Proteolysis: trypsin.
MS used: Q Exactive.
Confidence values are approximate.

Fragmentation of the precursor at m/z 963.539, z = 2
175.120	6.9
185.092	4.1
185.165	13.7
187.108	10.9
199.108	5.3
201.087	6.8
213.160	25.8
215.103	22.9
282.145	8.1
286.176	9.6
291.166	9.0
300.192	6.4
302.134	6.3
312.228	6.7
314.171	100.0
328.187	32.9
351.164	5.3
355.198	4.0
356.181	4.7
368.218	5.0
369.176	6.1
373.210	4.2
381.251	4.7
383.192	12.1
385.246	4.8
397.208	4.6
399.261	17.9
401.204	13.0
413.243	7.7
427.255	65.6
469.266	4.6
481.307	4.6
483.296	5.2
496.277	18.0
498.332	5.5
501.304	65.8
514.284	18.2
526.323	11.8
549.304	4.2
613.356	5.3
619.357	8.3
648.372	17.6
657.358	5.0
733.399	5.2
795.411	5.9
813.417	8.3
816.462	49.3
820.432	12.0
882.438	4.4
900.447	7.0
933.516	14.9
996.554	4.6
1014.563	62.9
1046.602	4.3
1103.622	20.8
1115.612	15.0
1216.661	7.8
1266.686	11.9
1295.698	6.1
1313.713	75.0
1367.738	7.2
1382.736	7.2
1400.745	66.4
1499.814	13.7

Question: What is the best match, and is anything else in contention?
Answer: VDVLVSPTTPTPAFPLGSK 90%

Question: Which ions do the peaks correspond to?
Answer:
m/z 185.092: internal SP
m/z 185.165: internal VL-CO
m/z 187.108: a2
m/z 199.108: internal PT
m/z 213.160: internal VL
m/z 215.103: b2
m/z 286.176: a3
m/z 291.166: y3
m/z 300.192: internal LVS
m/z 312.228: internal VLV
m/z 314.171: b3
m/z 328.187: internal DVL
m/z 355.198: internal PLGS
m/z 397.208: internal PTTP
m/z 399.261: a4
m/z 401.204: internal TTPT
m/z 427.255: b4
m/z 483.296: y5-H2O
m/z 498.332: a5
m/z 501.304: y5
m/z 526.323: b5
m/z 549.304: y11-H2O++
m/z 613.356: b6
m/z 648.372: y6
m/z 657.358: y13++
m/z 816.462: y8
m/z 996.554: y10-H2O
m/z 1014.563: y10
m/z 1115.612: y11
m/z 1216.661: y12
m/z 1295.698: y13-H2O
m/z 1313.713: y13
m/z 1382.736: y14-H2O
m/z 1400.745: y14
m/z 1499.814: y15
Likely interfering peptide: AELGSTTYGILSNPYLAR [z=2] - y1 175.120, b2 201.087, y5 619.357, y6 733.399, y7 820.432, y8 933.516, y9 1046.602, y10 1103.622, y11 1266.686, y12 1367.738